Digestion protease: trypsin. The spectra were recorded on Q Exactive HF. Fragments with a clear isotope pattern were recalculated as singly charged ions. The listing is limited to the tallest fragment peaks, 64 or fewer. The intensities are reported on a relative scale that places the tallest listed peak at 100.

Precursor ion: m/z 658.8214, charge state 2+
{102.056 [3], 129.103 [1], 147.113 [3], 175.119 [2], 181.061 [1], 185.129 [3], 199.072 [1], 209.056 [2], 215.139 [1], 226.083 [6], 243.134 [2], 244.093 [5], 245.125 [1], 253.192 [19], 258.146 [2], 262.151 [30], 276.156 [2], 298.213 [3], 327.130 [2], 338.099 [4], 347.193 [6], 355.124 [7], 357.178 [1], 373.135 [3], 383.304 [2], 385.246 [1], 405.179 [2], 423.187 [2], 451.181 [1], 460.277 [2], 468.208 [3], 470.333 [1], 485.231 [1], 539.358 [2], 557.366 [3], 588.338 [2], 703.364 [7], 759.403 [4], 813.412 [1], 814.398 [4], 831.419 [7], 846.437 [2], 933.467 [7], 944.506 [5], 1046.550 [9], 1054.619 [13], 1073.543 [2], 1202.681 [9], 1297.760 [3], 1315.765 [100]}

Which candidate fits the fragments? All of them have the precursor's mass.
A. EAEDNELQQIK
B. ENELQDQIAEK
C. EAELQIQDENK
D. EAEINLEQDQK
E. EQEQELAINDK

B fits best. b and y ion matches: 1 for A, 11 for B, 1 for C, 1 for D and 1 for E.

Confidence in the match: 0.99
Ions assigned: 355.124: b3-H2O | 831.419: y7 | 703.364: y6 | 347.193: y3 | 226.083: b2-H2O | 944.506: y8 | 244.093: b2 | 814.398: y7-NH3 | 102.056: a1 | 468.208: b4-H2O | 373.135: b3 | 147.113: y1 | 588.338: y5 | 460.277: y4 | 276.156: y2 | 1073.543: y9 | 258.146: y2-H2O | 357.178: NEL internal | 813.412: y7-H2O | 129.103: y1-H2O